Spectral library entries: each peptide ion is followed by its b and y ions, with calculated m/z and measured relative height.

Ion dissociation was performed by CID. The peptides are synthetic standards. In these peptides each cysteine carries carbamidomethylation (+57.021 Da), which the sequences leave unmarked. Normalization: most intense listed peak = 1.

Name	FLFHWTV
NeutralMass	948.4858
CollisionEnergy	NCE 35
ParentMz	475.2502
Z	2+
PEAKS
219.134 0.11 "y2"
261.160 0.36 "b2"
271.640 0.01 "y4²⁺"
366.187 0.01 "b5²⁺"
401.716 0.10 "y6²⁺"
405.213 0.10 "y3"
408.228 0.15 "b3"
416.711 0.61 "b6²⁺"
542.272 0.07 "y4"
545.287 0.11 "b4"
689.341 1.00 "y5"
731.366 0.13 "b5"
802.425 0.11 "y6"
832.414 0.69 "b6"

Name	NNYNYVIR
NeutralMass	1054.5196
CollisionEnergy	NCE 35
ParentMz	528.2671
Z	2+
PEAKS
175.119 0.14 "y1"
229.093 0.30 "b2"
288.203 0.27 "y2"
387.271 0.29 "y3"
392.156 0.34 "b3"
414.224 0.02 "y6²⁺"
471.246 0.14 "y7²⁺"
506.199 0.08 "b4"
550.335 0.26 "y4"
664.378 0.68 "y5"
669.263 0.10 "b5"
768.331 0.06 "b6"
827.441 1.00 "y6"
881.415 0.07 "b7"
941.484 0.02 "y7"

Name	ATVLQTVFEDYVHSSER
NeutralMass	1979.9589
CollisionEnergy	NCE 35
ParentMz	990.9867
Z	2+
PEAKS
385.245 0.02 "b4"
391.194 0.04 "y3"
478.226 0.17 "y4"
496.725 0.01 "y8²⁺"
513.303 0.02 "b5"
561.247 0.01 "y9²⁺"
614.351 0.03 "b6"
615.284 0.38 "y5"
713.419 0.05 "b7"
714.353 0.18 "y6"
734.839 0.05 "y12²⁺"
798.868 0.04 "y13²⁺"
855.410 0.21 "y14²⁺"
860.488 0.03 "b8"
877.416 0.34 "y7"
904.944 0.10 "y15²⁺"
955.468 0.03 "y16²⁺"
1104.557 0.07 "b10"
1121.486 0.34 "y9"
1267.620 0.04 "b11"
1268.554 1.00 "y10"
1366.689 0.04 "b12"
1367.623 0.35 "y11"
1468.670 0.35 "y12"
1503.748 0.14 "b13"
1590.780 0.05 "b14"
1596.729 0.12 "y13"
1709.813 0.02 "y14"
1806.854 0.04 "b16"

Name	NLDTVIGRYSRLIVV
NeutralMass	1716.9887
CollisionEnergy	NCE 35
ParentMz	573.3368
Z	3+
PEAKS
217.155 0.02 "y2"
228.134 0.05 "b2"
343.161 0.01 "b3"
516.777 0.02 "b9²⁺"
531.825 0.05 "y9²⁺"
543.277 0.02 "b5"
588.367 0.07 "y10²⁺"
637.901 0.03 "y11²⁺"
688.425 0.13 "y12²⁺"
694.886 0.02 "b12²⁺"
745.938 1.00 "y13²⁺"
751.428 0.22 "b13²⁺"
800.962 0.32 "b14²⁺"
802.480 0.07 "y14²⁺"

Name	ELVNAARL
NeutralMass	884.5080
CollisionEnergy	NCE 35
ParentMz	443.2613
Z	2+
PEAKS
132.102 0.06 "y1"
215.642 0.14 "y4²⁺"
243.134 0.19 "b2"
272.664 0.05 "y5²⁺"
288.203 0.60 "y2"
322.198 0.49 "y6²⁺"
342.202 0.12 "b3"
359.240 0.91 "y3"
377.714 0.12 "b7²⁺"
378.740 0.07 "y7²⁺"
430.277 0.54 "y4"
456.245 0.04 "b4"
527.282 0.19 "b5"
544.320 1.00 "y5"
598.320 0.03 "b6"
643.389 0.36 "y6"
754.421 0.04 "b7"

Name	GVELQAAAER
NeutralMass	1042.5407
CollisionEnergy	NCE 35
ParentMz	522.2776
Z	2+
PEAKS
157.097 0.15 "b2"
175.119 0.13 "y1"
286.140 0.39 "b3"
304.162 0.37 "y2"
323.169 0.09 "y6²⁺"
375.199 1.00 "y3"
379.711 0.03 "y7²⁺"
399.224 0.49 "b4"
444.233 0.49 "y8²⁺"
446.236 0.79 "y4"
493.767 0.04 "y9²⁺"
517.273 0.81 "y5"
527.282 0.03 "b5"
598.320 0.55 "b6"
645.331 0.95 "y6"
669.357 0.68 "b7"
740.394 0.32 "b8"
758.416 0.56 "y7"
869.436 0.23 "b9"
887.458 0.36 "y8"

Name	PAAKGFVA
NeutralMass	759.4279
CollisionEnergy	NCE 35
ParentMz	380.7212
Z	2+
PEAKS
169.097 0.12 "b2"
189.123 0.05 "y2"
240.134 0.03 "b3"
286.663 0.02 "b6²⁺"
336.192 1.00 "y3"
368.229 0.05 "b4"
393.213 0.01 "y4"
425.251 0.02 "b5"
521.308 0.03 "y5"
572.319 0.09 "b6"
592.345 0.37 "y6"
663.382 0.22 "y7"
671.388 0.21 "b7"

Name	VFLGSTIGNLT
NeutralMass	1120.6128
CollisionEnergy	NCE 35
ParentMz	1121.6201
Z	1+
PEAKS
517.298 0.05 "y5"
605.329 0.04 "b6"
618.346 0.04 "y6"
705.378 0.04 "y7"
718.413 0.13 "b7"
762.399 0.14 "y8"
775.435 0.04 "b8"
875.483 0.18 "y9"
889.478 0.17 "b9"
1002.562 1.00 "b10"
1022.552 0.02 "y10"

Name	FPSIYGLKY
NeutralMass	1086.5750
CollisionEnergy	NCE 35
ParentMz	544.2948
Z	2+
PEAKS
182.081 0.09 "y1"
245.128 0.18 "b2"
310.176 0.14 "y2"
322.176 0.01 "y5²⁺"
332.160 0.04 "b3"
422.234 0.01 "y7²⁺"
423.260 0.02 "y3"
445.245 0.09 "b4"
453.758 0.06 "b8²⁺"
470.761 1.00 "y8²⁺"
480.282 0.18 "y4"
608.308 0.06 "b5"
643.345 0.45 "y5"
665.329 0.03 "b6"
756.429 0.10 "y6"
778.413 0.25 "b7"
843.461 0.58 "y7"
906.508 0.23 "b8"
940.514 0.14 "y8"

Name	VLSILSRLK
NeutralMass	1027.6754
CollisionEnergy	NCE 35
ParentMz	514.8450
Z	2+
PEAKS
213.160 0.20 "b2"
260.197 0.04 "y2"
300.192 0.13 "b3"
308.711 0.02 "y5²⁺"
365.253 0.02 "y6²⁺"
385.250 0.08 "b7²⁺"
408.769 0.76 "y7²⁺"
413.276 0.05 "b4"
416.298 0.08 "y3"
465.311 0.30 "y8²⁺"
503.330 0.45 "y4"
526.360 0.02 "b5"
616.414 0.61 "y5"
729.498 0.20 "y6"
769.493 0.10 "b7"
816.530 1.00 "y7"
882.577 0.18 "b8"
929.614 0.02 "y8"

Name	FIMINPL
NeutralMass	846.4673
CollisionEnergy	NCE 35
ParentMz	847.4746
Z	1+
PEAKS
261.160 0.05 "b2"
343.198 0.17 "y3"
392.200 0.19 "b3"
456.282 0.04 "y4"
505.284 0.14 "b4"
587.322 0.06 "y5"
619.327 1.00 "b5"
716.380 0.07 "b6"

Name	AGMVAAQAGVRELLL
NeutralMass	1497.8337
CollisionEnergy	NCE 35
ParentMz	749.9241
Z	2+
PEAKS
245.186 0.03 "y2"
430.212 0.01 "b5"
487.313 0.01 "y4"
501.249 0.01 "b6"
506.771 0.03 "b11²⁺"
571.293 0.55 "b12²⁺"
620.375 0.02 "y12²⁺"
627.835 0.76 "b13²⁺"
629.308 0.04 "b7"
643.414 0.08 "y5"
684.377 1.00 "b14²⁺"
685.895 0.02 "y13²⁺"
700.345 0.05 "b8"
799.504 0.05 "y7"
856.435 0.09 "b10"
870.541 0.03 "y8"
998.599 0.02 "y9"
1012.536 0.05 "b11"
1069.636 0.02 "y10"
1140.674 0.02 "y11"
1141.578 0.07 "b12"
1254.662 0.13 "b13"

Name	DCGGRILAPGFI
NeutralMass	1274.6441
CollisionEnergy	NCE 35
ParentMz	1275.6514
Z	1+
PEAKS
433.245 0.01 "y4"
546.209 0.02 "b5"
772.377 0.02 "b7"
843.414 0.05 "b8"
943.572 0.02 "y9"
997.488 0.02 "b10"
1000.594 0.04 "y10"
1144.557 0.05 "b11"
1160.625 1.00 "y11"